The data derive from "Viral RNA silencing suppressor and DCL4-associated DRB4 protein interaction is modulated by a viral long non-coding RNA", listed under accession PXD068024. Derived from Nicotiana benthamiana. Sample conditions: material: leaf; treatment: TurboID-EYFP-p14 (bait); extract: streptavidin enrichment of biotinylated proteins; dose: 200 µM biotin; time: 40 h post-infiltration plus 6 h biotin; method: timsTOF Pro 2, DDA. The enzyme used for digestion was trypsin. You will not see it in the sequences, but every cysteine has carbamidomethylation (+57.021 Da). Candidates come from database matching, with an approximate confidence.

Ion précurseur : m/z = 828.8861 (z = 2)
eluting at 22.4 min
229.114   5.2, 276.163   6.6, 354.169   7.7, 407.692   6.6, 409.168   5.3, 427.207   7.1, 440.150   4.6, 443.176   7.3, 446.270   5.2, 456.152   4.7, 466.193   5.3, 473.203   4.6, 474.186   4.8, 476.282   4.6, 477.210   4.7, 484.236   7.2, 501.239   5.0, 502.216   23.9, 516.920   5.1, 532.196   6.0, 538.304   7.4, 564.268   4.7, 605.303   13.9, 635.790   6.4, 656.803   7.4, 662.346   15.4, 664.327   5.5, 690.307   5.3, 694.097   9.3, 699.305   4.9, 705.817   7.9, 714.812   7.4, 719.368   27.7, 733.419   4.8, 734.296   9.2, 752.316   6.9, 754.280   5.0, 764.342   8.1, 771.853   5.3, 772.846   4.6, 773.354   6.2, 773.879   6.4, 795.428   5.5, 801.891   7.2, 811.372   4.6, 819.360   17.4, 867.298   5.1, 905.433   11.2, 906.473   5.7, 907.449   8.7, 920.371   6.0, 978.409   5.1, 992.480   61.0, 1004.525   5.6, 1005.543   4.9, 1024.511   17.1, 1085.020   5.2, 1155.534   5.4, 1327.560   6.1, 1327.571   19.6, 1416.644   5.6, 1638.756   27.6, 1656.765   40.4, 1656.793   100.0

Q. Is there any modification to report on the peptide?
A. Yes, the peptide bears deamidation on N5.

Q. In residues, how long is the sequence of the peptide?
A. 15 residues long.

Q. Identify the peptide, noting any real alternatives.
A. LDTGN[Deamidated]YSWGSEAVTR (confidence 95%)

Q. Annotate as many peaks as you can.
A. b2 at 229.114; y2 at 276.163; y4 at 446.270; b5 at 502.216; y11++ at 635.790; y6 at 662.346; y13-H2O++ at 705.817; y13++ at 714.812; y7 at 719.368; b7-H2O at 734.296; b7 at 752.316; y8 at 905.433; b8-H2O at 920.371; y9 at 992.480; y10 at 1155.534; y12 at 1327.571

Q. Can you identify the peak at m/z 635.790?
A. m/z 635.790 represents y11++, namely the last 11 residues (NYSWGSEAVTR), charge 2+.

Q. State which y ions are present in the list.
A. y2, y4, y6, y7, y8, y9, y10, y11, y12 and y13.